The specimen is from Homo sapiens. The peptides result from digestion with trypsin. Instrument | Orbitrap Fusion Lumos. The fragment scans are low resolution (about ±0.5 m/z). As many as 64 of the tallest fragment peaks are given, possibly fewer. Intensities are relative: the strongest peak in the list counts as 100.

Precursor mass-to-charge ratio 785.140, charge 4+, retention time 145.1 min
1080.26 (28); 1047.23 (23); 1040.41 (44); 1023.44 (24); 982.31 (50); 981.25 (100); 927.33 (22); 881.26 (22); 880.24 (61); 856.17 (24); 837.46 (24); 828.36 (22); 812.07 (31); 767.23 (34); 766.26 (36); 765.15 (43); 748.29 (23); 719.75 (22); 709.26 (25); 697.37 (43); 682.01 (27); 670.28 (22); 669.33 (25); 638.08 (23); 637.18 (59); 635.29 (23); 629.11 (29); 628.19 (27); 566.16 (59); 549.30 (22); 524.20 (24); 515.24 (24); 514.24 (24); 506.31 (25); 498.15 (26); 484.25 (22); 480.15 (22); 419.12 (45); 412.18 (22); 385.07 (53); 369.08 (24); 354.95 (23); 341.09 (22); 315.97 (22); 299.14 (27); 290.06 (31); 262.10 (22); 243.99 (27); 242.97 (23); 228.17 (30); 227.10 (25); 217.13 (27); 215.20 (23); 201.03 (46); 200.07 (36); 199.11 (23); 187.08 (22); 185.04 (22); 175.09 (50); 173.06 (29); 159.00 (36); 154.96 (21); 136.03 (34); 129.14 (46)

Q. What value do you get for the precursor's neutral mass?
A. 3136.531 Da, i.e. (m/z − 1.00728) × 4.

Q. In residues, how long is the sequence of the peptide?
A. 28 residues.

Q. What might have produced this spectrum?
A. VKLQELESLIANLGTGDEM[+15.9949]VTDQAFEDR (prob. 98%)

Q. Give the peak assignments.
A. 175.09 [y1], 200.07 [a2], 228.17 [b2], 290.06 [y2], 341.09 [b3], 419.12 [y3], 566.16 [y4], 637.18 [y5], 638.08 [y5 M+1], 748.29 [y6-NH3], 765.15 [y6], 880.24 [y7], 881.26 [y7 M+1], 927.33 [b8], 981.25 [y8], 982.31 [y8 M+1], 1023.44 [b9-NH3], 1040.41 [b9], 1080.26 [y9]

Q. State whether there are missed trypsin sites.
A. Missed sites: 1, after K2.